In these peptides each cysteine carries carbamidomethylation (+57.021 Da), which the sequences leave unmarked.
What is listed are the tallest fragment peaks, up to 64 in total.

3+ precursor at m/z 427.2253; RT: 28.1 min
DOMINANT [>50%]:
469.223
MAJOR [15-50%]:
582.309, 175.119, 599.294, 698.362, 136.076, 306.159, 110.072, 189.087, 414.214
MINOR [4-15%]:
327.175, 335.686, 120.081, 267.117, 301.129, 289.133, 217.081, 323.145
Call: LYHANVLYMR
Match confidence: 99%
PTMs: none | Molecular formula: C59H90N16O14S | Mass error: -0.2 ppm | Matched intensity: 80% | Bonds covered: 6 of 9 | Measured neutral mass: 1278.654 Da | Order not fixed by the main ion series: L1-H3, A4-N5
Annotation: immonium H 110.072 | immonium Y 136.076 | y1 175.119 | y2-NH3 289.133 | internal-YH 301.129 | y2 306.159 | internal-HAN 323.145 | b3 414.214 | y3 469.223 | y4 582.309 | b5 599.294 | b6 698.362

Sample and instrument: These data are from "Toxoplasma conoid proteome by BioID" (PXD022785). Organism: Toxoplasma gondii RH. Conditions of this sample: strain: RH Δku80 TATi; material: tachyzoites; treatment: biotin; dose: 150 µM; time: 24 h; medium: ED1 medium in human foreskin fibroblasts; extract: streptavidin pulldown. Digestion protease: trypsin. Run on Q Exactive.